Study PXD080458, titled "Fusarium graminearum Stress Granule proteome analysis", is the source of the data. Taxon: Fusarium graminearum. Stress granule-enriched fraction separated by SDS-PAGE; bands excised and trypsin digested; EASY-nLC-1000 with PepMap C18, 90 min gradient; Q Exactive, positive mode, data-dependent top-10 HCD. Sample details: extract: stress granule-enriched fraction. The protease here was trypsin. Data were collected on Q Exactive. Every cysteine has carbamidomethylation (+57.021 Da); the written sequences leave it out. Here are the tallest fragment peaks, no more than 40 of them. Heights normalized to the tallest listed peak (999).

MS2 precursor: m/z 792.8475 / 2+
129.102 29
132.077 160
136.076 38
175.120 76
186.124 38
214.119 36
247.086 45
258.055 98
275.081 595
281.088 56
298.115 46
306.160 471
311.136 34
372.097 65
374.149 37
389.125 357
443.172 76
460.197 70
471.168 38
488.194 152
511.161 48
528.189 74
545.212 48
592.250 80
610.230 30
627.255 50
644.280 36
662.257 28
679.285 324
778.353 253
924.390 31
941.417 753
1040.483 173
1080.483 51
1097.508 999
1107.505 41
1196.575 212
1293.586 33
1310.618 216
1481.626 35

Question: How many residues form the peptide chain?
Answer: The peptide has 14 residues.

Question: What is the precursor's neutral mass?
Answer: The m/z less the proton mass (1.00728), all multiplied by 2, is 1583.680 Da.

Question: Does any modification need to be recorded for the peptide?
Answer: No reportable modification.

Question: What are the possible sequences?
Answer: NCNVGVYVSGNDMR
Estimated confidence: almost certain
Alternatives: none close

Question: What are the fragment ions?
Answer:
m/z 175.120: y1
m/z 306.160: y2
m/z 592.250: y5
m/z 679.285: y6
m/z 778.353: y7
m/z 941.417: y8
m/z 1040.483: y9
m/z 1097.508: y10
m/z 1196.575: y11
m/z 1310.618: y12
m/z 275.081: b2
m/z 389.125: b3
m/z 488.194: b4
m/z 545.212: b5
m/z 644.280: b6
m/z 662.257: y6-NH3
m/z 924.390: y8-NH3
m/z 1080.483: y10-NH3
m/z 1293.586: y12-NH3
m/z 258.055: b2-NH3
m/z 372.097: b3-NH3
m/z 471.168: b4-NH3
m/z 528.189: b5-NH3
m/z 627.255: b6-NH3
m/z 247.086: a2
m/z 460.197: a4
m/z 186.124: internal NV-CO
m/z 214.119: internal NV
m/z 374.149: internal CNV
m/z 136.076: Y immonium

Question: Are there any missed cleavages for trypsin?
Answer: Zero.

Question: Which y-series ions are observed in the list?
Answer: y1, y2, y5, y6, y7, y8, y9, y10, y11 and y12.